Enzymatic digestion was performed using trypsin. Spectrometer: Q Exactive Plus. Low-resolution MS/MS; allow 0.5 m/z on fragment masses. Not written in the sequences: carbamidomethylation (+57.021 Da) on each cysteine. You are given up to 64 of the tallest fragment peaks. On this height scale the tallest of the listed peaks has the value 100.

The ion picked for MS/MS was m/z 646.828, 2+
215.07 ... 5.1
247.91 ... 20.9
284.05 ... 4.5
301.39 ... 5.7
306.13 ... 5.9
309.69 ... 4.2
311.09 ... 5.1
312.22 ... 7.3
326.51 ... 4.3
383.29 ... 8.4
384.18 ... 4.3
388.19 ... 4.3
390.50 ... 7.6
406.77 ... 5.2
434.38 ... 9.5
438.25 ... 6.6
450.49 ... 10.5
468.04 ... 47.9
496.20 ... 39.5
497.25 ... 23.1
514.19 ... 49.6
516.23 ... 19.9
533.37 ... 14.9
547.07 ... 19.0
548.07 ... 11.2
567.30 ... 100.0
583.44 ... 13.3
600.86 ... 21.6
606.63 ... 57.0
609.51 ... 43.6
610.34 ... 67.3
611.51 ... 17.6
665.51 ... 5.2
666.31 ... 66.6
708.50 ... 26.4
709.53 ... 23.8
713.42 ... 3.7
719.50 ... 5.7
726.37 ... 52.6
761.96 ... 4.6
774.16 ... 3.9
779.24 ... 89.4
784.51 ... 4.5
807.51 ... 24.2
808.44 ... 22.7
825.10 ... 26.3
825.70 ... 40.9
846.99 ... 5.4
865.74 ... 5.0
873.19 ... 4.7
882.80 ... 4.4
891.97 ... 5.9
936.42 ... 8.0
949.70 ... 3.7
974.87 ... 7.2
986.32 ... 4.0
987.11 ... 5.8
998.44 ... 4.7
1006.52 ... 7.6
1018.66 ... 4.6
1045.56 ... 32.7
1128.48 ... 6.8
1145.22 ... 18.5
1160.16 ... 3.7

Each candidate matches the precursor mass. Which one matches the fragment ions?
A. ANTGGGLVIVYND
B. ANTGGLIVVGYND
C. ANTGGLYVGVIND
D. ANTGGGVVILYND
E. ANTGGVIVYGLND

The answer is ANTGGLIVVGYND, option B. The b and y ions that match come to 5 for A, 12 for B, 6 for C, 5 for D and 4 for E.

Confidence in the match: 0.99
Annotated peaks:
y2	247.91
y4	468.04
y5	567.30
y6	666.31
y7	779.24
y10	1006.52
b6	514.19
b8	726.37
b11	1045.56
b5-H2O	383.29
b6-H2O	496.20
b8-H2O	708.50
b9-H2O	807.51